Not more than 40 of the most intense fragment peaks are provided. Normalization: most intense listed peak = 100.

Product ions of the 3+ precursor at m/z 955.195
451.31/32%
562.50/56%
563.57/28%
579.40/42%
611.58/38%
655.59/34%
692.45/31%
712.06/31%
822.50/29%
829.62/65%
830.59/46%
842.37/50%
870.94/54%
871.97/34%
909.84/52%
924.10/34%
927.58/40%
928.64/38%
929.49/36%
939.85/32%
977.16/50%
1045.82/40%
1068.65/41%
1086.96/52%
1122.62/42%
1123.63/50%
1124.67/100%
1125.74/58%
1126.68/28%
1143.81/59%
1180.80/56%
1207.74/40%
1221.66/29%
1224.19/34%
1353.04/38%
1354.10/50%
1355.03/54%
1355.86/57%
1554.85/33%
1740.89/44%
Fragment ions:
451.31: y1
579.40: y2
692.45: y3
829.62: y4
928.64: y5
1124.67: y7
1122.62: b7
1221.66: b8
712.06: b11^2
1086.96: b17^2
1125.74: y7 iso1
Match: (tmtpro)-LSPYLEDVSGGMWPVVHIQK(tmtpro)
How sure: 0.90
Mods: a TMTpro tag on the N-terminus and a TMTpro tag on K20; Chemical formula: C120[13C]14H209N27[15N]4O35S; Calculated monoisotopic mass: 2862.5599 Da; Matched intensity: 30%; Cleavages seen: 9 of 19; Organism: Homo sapiens; Stretches of unproven order: L1-D7, S9-G11, M12-W13, P14-V15

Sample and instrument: Taxonomy: Homo sapiens. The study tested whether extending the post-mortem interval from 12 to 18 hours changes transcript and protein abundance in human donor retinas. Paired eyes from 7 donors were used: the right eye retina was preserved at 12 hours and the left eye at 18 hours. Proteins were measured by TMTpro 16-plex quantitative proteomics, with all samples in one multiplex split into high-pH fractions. Sample details: material: retina (macular punch inferior to fovea); mixed in multiplex: post-mortem interval 12 h and 18 h, 7 donors; fraction: high pH fraction 33% acetonitrile. Digest: trypsin. Acquisition: CID on Orbitrap Eclipse. Fragment m/z values are accurate only to about 0.5.